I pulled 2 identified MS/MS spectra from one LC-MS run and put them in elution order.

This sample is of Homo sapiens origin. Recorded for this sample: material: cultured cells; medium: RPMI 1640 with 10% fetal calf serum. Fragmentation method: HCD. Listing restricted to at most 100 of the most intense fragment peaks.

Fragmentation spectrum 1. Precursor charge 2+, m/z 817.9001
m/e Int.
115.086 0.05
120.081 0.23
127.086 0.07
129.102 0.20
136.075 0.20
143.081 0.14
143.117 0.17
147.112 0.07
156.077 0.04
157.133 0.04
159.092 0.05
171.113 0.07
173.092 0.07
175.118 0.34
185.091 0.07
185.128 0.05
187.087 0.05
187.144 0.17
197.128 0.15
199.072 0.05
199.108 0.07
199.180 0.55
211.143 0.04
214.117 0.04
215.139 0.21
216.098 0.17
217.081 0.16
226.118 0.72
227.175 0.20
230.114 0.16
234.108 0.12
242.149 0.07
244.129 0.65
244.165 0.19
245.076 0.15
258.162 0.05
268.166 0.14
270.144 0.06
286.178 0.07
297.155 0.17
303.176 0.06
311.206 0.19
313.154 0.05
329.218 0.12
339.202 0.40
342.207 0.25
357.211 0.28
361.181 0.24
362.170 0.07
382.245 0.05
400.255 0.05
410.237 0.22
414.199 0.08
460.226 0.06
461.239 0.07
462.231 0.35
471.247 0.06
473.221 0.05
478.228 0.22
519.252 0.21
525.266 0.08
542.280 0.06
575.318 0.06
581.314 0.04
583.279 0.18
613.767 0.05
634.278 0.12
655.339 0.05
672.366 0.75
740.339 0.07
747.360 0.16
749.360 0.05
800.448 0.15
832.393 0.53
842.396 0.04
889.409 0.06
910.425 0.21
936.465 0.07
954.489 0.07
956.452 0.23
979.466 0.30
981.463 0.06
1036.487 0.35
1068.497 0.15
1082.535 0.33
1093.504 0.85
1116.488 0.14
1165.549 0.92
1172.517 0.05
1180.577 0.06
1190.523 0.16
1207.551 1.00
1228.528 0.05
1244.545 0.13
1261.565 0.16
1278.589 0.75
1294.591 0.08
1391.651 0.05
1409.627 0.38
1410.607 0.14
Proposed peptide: AATLANGGFC(cam)PITGER - near certain, 99%
Labelled peaks: a2 115.09; Imm-F 120.08; b2 143.08; internal LA-CO 157.13; internal AT 173.09; y1 175.12; internal LA 185.13; internal TL-CO 187.14; internal TL-H2O 197.13; internal PI 211.14; internal TL 215.14; b3-H2O 226.12; b3 244.13; internal ATL-H2O 268.17; internal ATL 286.18; a4 329.22; b4-H2O 339.20; b4 357.21; y3 361.18; b5-H2O 410.24; y4 462.23; b6-NH3 525.27; y5 575.32; y6-NH3 655.34; y6 672.37; y7 832.39; y8 979.47; y9 1036.49; y10 1093.50; y11-NH3 1190.52; y11 1207.55; y12-NH3 1261.57; y12 1278.59

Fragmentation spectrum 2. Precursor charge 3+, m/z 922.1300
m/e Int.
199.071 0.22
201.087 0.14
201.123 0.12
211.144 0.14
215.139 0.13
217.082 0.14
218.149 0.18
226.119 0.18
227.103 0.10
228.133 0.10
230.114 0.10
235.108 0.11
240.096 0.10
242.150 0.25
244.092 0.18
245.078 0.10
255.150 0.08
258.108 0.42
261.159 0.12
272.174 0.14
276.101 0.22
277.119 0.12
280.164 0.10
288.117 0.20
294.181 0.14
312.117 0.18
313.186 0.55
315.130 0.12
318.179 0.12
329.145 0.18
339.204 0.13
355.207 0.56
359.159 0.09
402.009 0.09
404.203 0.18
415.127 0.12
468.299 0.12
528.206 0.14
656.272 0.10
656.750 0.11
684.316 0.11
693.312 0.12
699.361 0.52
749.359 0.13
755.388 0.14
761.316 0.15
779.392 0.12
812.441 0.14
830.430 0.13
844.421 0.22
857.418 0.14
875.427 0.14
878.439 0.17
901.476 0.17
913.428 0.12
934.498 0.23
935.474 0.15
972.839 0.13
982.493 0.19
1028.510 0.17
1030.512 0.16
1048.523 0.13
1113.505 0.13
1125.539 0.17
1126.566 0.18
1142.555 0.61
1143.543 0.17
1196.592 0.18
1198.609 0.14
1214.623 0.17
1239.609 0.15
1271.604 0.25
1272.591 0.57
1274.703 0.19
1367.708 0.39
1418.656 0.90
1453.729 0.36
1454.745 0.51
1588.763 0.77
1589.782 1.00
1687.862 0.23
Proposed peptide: ALQEASEAYLVGLFEDTNLC(cam)AIHAK isolated at M+1 - very likely, 90%
Labelled peaks: y2-NH3 201.12; y2 218.15; internal EAS 288.12; b3 313.19; internal GLF 318.18; internal QEA 329.15; y3 355.21; y4 468.30; y6 699.36; y7 812.44; y15++ 844.42; y17++ 982.49; y10-NH3 1125.54; y10 1142.56; b12-H2O 1214.62; y11 1271.60; y12 1418.66; y14 1588.76; y15 1687.86